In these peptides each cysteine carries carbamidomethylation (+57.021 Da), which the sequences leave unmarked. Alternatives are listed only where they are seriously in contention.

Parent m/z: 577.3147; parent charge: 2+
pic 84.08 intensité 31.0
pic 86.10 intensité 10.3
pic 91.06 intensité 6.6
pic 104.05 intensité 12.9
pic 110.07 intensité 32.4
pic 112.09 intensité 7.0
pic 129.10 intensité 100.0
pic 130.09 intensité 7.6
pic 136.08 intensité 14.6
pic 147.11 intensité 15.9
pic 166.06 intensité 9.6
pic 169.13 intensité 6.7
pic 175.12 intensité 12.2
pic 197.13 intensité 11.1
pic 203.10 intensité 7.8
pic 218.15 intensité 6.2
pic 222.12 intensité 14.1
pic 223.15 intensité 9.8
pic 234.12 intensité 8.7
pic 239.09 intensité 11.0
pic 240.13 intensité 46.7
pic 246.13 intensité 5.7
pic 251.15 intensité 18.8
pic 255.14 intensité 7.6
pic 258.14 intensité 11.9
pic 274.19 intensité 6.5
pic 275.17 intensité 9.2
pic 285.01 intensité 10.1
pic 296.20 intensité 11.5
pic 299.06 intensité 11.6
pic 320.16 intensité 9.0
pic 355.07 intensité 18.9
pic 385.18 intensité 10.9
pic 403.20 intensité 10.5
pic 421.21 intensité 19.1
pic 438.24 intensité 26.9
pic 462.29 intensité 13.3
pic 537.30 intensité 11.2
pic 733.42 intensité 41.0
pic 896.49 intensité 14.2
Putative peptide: EKYPVVYGAK (firm, 99%)
PTMs: none | Molecular formula: C55H84N12O15 | Share of listed intensity explained: 59% | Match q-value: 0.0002 | Source protein: DNA-directed RNA polymerase subunit beta' (rpoC, A0A0K2G9J9) | Position in protein: 987-996 | Taxon: Nitrospira moscoviensis | Neutral mass: 1152.615 Da | Residues the ladder does not order: E1-K2, P4-V5
Peak labels: 147.11 y1 | 218.15 y2 | 275.17 y3 | 438.24 y4 | 537.30 y5 | 733.42 y7 | 896.49 y8 | 258.14 b2 | 421.21 b3 | 129.10 y1-H2O | 130.09 y1-NH3 | 240.13 b2-H2O | 403.20 b3-H2O | 296.20 internal PVV | 320.16 internal VYG | 84.08 immonium K-NH3 | 136.08 immonium Y

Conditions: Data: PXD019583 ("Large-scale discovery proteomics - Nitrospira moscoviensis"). Material from Nitrospira moscoviensis was analysed. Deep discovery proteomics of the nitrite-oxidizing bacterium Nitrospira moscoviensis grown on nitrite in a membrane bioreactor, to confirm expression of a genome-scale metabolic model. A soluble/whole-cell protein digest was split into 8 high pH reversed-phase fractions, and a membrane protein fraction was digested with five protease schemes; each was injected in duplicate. Sample details: run type: fraction series; strain: M-1; genome: NZ_CP011801.1; material: cells; medium: NOB mineral salts medium with nitrite; setting: membrane bioreactor, steady state; extract: soluble protein fraction, high pH reversed-phase fractionated; fraction: high pH fraction 3. The digest was prepared with trypsin. Acquisition instrument: Q Exactive.